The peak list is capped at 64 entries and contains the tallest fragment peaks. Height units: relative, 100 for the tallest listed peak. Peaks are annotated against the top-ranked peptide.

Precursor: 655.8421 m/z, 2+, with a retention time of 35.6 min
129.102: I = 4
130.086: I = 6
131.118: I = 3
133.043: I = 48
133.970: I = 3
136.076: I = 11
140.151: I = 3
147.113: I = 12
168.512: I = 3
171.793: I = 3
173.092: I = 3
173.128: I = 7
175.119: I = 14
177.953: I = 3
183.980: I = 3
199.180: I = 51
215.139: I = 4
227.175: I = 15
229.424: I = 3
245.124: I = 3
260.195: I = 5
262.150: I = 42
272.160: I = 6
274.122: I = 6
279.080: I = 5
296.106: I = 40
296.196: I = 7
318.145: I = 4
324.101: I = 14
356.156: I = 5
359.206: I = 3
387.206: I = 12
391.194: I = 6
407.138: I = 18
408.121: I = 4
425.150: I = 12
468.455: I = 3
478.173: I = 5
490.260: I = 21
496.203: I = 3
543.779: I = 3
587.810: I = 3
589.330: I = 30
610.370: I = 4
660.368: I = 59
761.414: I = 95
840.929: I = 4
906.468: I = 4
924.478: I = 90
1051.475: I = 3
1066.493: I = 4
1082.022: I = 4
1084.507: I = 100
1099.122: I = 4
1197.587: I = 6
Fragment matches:
1084.51 y9
761.41 y7
924.48 y8
660.37 y6
199.18 a2
133.04 imm C(cam)
262.15 y2
296.11 C[Carbamidomethyl]Y-CO internal
589.33 y5
490.26 y4
407.14 C[Carbamidomethyl]YT-H2O internal
227.18 b2
324.10 C[Carbamidomethyl]Y internal
175.12 y1
387.21 b3
425.15 C[Carbamidomethyl]YT internal
136.08 imm Y
272.16 TAV internal
391.19 y3
1197.59 y10
274.12 LC[Carbamidomethyl] internal
906.47 y8-H2O
1066.49 y9-H2O
359.21 a3
245.12 y2-NH3
173.09 TA internal
First choice: LLC[Carbamidomethyl]YTAVVESR (99%)
PTMs: carbamidomethylation on C3; Formula: C57H95N15O18S; Calculated mass: 1309.6700 Da; Mass error: -0.3 ppm; Matched intensity: 85%; Bond coverage: 10 of 10; Measured neutral mass: 1309.670 Da; Stretches of unproven order: none

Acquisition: Proteins were digested with trypsin. Instrument = Orbitrap Fusion.